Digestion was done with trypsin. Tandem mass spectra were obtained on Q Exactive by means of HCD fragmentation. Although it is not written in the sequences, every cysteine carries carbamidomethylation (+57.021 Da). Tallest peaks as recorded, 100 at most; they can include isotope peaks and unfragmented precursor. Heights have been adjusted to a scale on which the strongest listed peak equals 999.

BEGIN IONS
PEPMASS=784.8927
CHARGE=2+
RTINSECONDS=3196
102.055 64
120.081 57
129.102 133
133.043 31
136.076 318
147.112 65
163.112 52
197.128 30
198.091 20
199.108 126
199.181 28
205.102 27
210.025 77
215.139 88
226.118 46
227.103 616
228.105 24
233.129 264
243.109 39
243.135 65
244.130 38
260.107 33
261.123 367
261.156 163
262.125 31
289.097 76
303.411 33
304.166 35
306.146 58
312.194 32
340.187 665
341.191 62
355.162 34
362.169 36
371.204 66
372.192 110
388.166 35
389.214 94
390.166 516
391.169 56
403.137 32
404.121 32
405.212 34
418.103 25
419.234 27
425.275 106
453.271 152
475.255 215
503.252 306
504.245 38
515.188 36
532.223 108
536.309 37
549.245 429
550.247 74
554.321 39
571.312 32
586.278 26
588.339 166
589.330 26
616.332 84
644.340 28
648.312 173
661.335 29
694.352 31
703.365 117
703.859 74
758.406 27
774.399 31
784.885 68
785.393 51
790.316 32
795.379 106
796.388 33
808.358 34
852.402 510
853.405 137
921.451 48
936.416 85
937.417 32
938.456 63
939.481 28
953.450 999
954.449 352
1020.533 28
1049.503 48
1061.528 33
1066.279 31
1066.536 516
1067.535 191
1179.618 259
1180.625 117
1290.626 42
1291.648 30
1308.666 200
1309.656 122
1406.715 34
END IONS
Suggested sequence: YPELITGFVCQNK (confident, 99%)
Molecular formula: C71H109N17O21S
Monoisotopic mass: 1567.7705 Da
Bonds covered: 12 of 12
Peak identities:
- imm E, 102.055
- imm F, 120.081
- y1-18, 129.102
- imm C(cam), 133.043
- imm Y, 136.076
- y1, 147.112
- internal IT-18, 197.128
- internal PE-28, 199.108
- internal IT, 215.139
- internal PE, 227.103
- internal PE+i, 228.105
- a2, 233.129
- b2-18, 243.109
- internal EL, 243.135
- y2-17, 244.130
- internal VC, 260.107
- b2, 261.123
- y2, 261.156
- b2+i, 262.125
- internal CQ, 289.097
- internal GFV, 304.166
- internal TGF, 306.146
- internal PEL, 340.187
- internal PEL+i, 341.191
- a3, 362.169
- y3-18, 371.204
- y3-17, 372.192
- internal VCQ, 388.166
- y3, 389.214
- b3, 390.166
- b3+i, 391.169
- internal CQN, 403.137
- internal TGFV, 405.212
- internal PELI, 453.271
- a4, 475.255
- b4, 503.252
- y4-17, 532.223
- y4, 549.245
- y4+i, 550.247
- internal PELIT, 554.321
- a5, 588.339
- b5, 616.332
- y5, 648.312
- y12-18^2, 694.352
- y12^2, 703.365
- b7, 774.399
- y6, 795.379
- y6+i, 796.388
- y7, 852.402
- y7+i, 853.405
- y8-17, 936.416
- y8-17+i, 937.417
- y8, 953.450
- y8+i, 954.449
- b9, 1020.533
- y9-17, 1049.503
- y9, 1066.536
- y9+i, 1067.535
- y10, 1179.618
- y10+i, 1180.625
- b11-18, 1290.626
- y11-17, 1291.648
- y11, 1308.666